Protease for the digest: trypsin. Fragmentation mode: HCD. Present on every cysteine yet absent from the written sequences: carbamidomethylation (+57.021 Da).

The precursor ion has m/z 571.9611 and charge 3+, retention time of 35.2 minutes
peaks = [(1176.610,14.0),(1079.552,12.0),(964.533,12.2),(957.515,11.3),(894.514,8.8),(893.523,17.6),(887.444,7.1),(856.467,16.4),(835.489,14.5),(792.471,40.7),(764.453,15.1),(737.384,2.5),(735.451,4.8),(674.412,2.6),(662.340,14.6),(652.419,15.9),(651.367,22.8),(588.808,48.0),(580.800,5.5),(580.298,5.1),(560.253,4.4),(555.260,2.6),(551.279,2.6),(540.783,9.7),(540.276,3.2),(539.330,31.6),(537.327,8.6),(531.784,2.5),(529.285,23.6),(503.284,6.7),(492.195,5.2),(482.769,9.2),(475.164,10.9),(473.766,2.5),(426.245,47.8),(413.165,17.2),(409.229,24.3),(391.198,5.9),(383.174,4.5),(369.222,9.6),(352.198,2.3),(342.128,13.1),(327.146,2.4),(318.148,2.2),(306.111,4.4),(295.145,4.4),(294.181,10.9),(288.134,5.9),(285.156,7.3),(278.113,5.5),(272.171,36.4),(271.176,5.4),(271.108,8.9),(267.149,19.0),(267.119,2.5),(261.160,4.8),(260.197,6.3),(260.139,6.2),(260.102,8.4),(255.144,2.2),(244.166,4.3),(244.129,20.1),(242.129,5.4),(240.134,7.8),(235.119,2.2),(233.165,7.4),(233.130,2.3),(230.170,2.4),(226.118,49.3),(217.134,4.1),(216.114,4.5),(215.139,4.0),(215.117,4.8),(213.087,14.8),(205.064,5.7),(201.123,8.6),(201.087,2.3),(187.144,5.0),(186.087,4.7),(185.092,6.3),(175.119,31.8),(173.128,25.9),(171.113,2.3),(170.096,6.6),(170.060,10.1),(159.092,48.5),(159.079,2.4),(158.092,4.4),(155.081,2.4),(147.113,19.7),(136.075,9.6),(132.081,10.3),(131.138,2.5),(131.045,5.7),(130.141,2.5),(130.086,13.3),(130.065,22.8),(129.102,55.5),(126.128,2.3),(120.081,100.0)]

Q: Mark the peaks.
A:
m/z 175.119: y1 +R
m/z 272.171: y2 +P
m/z 409.229: y3 +H
m/z 537.327: y4 +K
m/z 651.367: y5 +N
m/z 764.453: y6 +I
m/z 835.489: y7 +A
m/z 964.533: y8 +E
m/z 482.769: y8²⁺
m/z 1079.552: y9 +D
m/z 540.276: y9²⁺
m/z 1176.610: y10 +P
m/z 588.808: y10²⁺
m/z 662.340: y11²⁺ +F
m/z 131.045: b1 +[Carbamyl]-S
m/z 244.129: b2 +L
m/z 391.198: b3 +F
m/z 158.092: y1-NH3
m/z 255.144: y2-NH3
m/z 473.766: y8-H2O²⁺
m/z 580.298: y10-NH3²⁺
m/z 226.118: b2-H2O
m/z 342.128: int. PDE
m/z 413.165: int. PDEA
m/z 120.081: F immonium
m/z 580.800: y10-NH3²⁺ 13C

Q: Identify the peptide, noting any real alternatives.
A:
1. [Carbamyl]-SLFFPDEAINKHPR, probability 99%

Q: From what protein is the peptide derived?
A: Glutamate--cysteine ligase catalytic subunit (GCLC, P48506), residues 172 to 185.

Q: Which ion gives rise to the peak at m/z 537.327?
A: m/z 537.327 = y4; the last 4 residues (KHPR), charge 1+.

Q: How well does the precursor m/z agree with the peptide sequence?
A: Computed m/z 571.9618, giving -1.2 ppm error.

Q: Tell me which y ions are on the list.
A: y1, y2, y3, y4, y5, y6, y7, y8, y9, y10 and y11.